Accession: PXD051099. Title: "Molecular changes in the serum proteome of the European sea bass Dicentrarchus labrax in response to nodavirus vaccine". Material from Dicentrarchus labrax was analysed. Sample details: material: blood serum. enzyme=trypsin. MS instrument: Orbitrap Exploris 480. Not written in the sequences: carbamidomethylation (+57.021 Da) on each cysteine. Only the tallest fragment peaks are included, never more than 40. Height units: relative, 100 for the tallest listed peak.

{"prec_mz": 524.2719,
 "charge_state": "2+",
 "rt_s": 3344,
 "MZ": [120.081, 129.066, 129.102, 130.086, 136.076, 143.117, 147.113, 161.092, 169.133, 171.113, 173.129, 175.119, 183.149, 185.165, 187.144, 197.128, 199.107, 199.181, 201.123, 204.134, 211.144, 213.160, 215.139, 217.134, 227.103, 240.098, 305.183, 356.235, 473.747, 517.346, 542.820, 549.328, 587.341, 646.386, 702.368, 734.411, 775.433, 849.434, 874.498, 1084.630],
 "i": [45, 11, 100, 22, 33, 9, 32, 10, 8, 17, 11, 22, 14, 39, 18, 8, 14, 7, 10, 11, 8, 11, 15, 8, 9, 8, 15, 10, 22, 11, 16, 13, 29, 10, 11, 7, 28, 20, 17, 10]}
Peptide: TPFDPELTK
ID confidence: secure, 99%
Also possible: -
Mods: none; Calculated monoisotopic mass: 1046.5284 Da; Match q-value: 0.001; Protein: Thyroxine-binding globulin (LOC127375470, A0A8P4KNY5); Residues: 218-226; Organism: Dicentrarchus labrax; Termini: one end was not made by the enzyme; Residues the ladder does not order: P5-T8
Peaks accounted for:
y1-H2O 129.102
immonium F 120.081
y1 147.113
y5 587.341
y8++ 473.747
y1-NH3 130.086
y7 849.434
a2 171.113
b2 199.107
y6 702.368